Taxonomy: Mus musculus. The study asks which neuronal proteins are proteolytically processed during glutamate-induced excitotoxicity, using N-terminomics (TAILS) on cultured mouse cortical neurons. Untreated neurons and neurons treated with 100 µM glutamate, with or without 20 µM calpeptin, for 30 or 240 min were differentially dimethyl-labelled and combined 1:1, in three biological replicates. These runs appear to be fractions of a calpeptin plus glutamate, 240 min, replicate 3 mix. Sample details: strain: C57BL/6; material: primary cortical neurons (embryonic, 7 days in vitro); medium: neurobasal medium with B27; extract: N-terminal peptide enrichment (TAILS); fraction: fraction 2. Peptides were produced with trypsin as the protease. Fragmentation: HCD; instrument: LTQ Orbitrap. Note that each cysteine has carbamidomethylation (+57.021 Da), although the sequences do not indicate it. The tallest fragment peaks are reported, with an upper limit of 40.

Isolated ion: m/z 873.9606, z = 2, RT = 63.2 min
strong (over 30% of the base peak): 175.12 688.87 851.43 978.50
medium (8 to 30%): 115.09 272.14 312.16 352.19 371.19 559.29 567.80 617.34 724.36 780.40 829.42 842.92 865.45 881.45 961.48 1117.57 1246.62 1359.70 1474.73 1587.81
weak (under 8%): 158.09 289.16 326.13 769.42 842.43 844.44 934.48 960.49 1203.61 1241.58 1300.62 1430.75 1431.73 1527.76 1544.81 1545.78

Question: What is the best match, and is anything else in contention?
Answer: [+28.0313]-NLDIERPTYTNLNR - 0.90

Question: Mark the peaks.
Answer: 115.09 (a(1)); 158.09 (y(1)-NH3); 175.12 (y(1)); 272.14 (y(2)-NH3); 289.16 (y(2)); 371.19 (b(3)); 559.29 (y(9)-NH3(2+)); 567.80 (y(9)(2+)); 617.34 (y(5)); 688.87 (y(11)(2+)); 769.42 (b(6)); 780.40 (y(6)); 865.45 (precursor-NH3(2+)); 881.45 (y(7)); 960.49 (y(8)-H2O); 961.48 (y(8)-NH3); 978.50 (y(8)); 1117.57 (y(9)-NH3); 1246.62 (y(10)-NH3); 1359.70 (y(11)-NH3); 1474.73 (y(12)-NH3); 1587.81 (y(13)-NH3)